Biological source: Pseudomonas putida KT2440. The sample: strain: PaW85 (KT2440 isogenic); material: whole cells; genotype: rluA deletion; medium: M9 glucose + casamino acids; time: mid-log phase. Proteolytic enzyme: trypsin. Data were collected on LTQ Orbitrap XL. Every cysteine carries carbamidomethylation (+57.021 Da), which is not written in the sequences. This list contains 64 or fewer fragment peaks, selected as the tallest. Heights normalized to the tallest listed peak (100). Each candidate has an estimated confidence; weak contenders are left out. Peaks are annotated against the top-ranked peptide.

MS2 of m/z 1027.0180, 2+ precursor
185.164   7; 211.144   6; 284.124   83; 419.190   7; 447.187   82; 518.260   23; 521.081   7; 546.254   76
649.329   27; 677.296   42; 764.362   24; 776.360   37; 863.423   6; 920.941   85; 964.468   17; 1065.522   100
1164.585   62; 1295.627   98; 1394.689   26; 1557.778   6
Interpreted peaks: 185.164 is a2 | 284.124 is int PGE | 447.187 is int PGEY | 546.254 is int PGEYV | 649.329 is y6 | 677.296 is int PGEYVM | 764.362 is y7 | 863.423 is y8 | 920.941 is y17++ | 964.468 is y9 | 1065.522 is y10 | 1164.585 is y11 | 1295.627 is y12 | 1394.689 is y13 | 1557.778 is y14
Match: LVPGEYVMVTTVDGQSMVK (prob. 99%)
Formula: C90H149N21O29S2
Calculated mass: 2052.0271 Da
Explained intensity: 90%
Backbone bonds with an ion: 10 of 18
Precursor neutral mass: 2052.021 Da